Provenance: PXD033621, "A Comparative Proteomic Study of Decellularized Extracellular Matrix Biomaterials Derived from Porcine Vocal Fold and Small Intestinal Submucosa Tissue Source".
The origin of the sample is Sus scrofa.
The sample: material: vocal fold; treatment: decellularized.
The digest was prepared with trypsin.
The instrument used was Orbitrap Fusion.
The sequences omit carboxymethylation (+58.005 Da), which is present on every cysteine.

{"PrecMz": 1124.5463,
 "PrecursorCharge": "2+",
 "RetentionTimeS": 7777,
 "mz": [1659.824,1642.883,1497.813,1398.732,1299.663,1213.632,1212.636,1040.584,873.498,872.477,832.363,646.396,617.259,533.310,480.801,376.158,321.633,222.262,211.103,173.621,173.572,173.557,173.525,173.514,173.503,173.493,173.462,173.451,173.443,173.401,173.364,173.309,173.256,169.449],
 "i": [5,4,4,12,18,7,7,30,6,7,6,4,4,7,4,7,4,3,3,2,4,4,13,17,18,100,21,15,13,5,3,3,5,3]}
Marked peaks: 376.158 is b3, 533.310 is y4, 646.396 is y5, 832.363 is b7-H2O, 1040.584 is y9, 1212.636 is y11, 1213.632 is y11 isotope, 1299.663 is y12, 1398.732 is y13, 1497.813 is y14
Putative peptide: TLCLTCVVSGDPAPEISWLK
Match confidence: fairly confident
Elemental formula: C99H158N22O33S2
Theoretical neutral mass: 2247.0803 Da
Error: -1.0 ppm
Explained intensity: 28%
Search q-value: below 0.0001
Measured neutral mass: 2247.078 Da